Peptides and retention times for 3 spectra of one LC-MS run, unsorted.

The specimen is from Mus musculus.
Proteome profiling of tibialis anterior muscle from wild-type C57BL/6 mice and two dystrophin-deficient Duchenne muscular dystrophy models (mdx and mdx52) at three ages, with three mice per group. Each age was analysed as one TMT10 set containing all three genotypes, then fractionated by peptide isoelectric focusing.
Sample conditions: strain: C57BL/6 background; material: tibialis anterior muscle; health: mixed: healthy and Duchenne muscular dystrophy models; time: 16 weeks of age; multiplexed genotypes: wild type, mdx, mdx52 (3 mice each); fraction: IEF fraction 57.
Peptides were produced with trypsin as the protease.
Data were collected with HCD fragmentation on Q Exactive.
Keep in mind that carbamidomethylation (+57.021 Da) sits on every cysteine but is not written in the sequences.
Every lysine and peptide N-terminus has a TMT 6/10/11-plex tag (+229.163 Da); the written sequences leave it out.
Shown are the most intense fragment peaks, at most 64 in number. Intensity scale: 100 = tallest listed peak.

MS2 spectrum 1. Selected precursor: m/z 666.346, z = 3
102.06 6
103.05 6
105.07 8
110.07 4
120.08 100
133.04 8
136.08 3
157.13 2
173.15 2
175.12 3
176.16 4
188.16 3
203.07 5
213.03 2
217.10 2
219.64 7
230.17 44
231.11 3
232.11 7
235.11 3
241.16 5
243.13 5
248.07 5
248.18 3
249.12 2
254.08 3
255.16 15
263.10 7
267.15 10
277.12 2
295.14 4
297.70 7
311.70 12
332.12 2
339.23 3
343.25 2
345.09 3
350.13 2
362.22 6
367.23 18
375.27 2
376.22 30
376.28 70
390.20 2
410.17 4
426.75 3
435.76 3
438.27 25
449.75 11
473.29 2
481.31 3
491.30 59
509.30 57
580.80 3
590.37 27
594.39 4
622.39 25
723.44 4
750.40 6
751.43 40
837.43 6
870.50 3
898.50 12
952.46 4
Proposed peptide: HAALEFFDSCVDK
P(correct): 99%
What each peak is: 120.08: imm(F), 376.28: y_1, 491.30: y_2, 509.30: b_3, 230.17: cleaved tag, 751.43: b_5, 376.22: b_5^2, 590.37: y_3, 622.39: b_4, 438.27: b_2, 367.23: b_1, 255.16: b_3^2, 311.70: b_4^2, 898.50: b_6, 449.75: b_6^2, 267.15: internal FF-CO, 133.04: imm(C(cam)), 219.64: b_2^2, 263.10: internal FD, 750.40: y_4, 837.43: y_5, 102.06: imm(E), 248.07: internal SC, 243.13: internal LE, 203.07: internal DS, 110.07: imm(H), 594.39: a_4, 723.44: a_5, 952.46: y_6, 295.14: internal FF, 410.17: internal FFD, 339.23: a_1, 870.50: a_6, 235.11: internal FD-CO, 481.31: a_3, 580.80: b_8^2, 249.12: internal EF-CO, 473.29: y_2-H2O, 332.12: internal FDS-H2O, 277.12: internal EF, 350.13: internal FDS, 390.20: internal LEF
Recorded at 47.5 min

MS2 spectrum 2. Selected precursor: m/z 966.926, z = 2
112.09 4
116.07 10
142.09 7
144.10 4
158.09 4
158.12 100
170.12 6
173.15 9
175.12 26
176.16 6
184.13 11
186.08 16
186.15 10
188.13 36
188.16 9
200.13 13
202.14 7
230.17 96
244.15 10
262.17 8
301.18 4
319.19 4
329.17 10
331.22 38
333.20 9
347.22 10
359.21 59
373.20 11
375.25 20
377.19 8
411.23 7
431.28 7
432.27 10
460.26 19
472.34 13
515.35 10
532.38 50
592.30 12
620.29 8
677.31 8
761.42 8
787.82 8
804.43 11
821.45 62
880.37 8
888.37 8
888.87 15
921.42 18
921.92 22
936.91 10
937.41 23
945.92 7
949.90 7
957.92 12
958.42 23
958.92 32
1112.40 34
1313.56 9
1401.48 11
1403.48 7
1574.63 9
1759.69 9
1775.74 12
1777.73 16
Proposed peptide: ETCGCCDCEKR
P(correct): 99%
What each peak is: 230.17: cleaved tag, 821.45: y_4, 359.21: b_1, 532.38: y_2, 331.22: a_1, 1112.40: b_7, 958.92: precursor-NH3^2 isotope, 175.12: y_1, 958.42: precursor-NH3^2, 460.26: b_2, 592.30: a_3, 957.92: precursor-H2O^2, 1401.48: b_9, 804.43: y_4-NH3, 432.27: a_2, 515.35: y_2-NH3, 1574.63: y_10, 1313.56: y_8, 787.82: y_10^2, 620.29: b_3, 677.31: b_4, 112.09: imm(R-NH3), 158.09: y_1-NH3
Recorded at 15.6 min

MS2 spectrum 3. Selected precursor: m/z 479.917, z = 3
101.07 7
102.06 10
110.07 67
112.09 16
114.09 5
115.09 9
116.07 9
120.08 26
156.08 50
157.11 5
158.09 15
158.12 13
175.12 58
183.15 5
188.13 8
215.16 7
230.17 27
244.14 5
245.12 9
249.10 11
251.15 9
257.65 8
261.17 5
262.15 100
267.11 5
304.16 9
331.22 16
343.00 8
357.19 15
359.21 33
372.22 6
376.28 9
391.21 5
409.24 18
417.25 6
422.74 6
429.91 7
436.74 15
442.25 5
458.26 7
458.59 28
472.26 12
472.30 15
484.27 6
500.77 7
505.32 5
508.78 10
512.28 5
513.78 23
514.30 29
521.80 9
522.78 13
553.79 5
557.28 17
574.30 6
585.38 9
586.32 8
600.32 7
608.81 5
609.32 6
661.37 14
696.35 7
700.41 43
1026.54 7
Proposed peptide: EM[Oxidation]DRFPLER
P(correct): 99%
What each peak is: 175.12: y_1, 359.21: b_1, 514.30: y_4, 458.59: precursor-CH4SO^3, 230.17: cleaved tag, 120.08: imm(F), 409.24: y_6^2, 557.28: b_3-CH4SO, 331.22: a_1, 112.09: imm(R-NH3), 158.09: y_1-NH3, 661.37: y_5, 102.06: imm(E), 304.16: y_2, 257.65: y_4^2, 417.25: y_3, 157.11: y_1-H2O, 442.25: b_2-CH4SO
Recorded at 28.4 min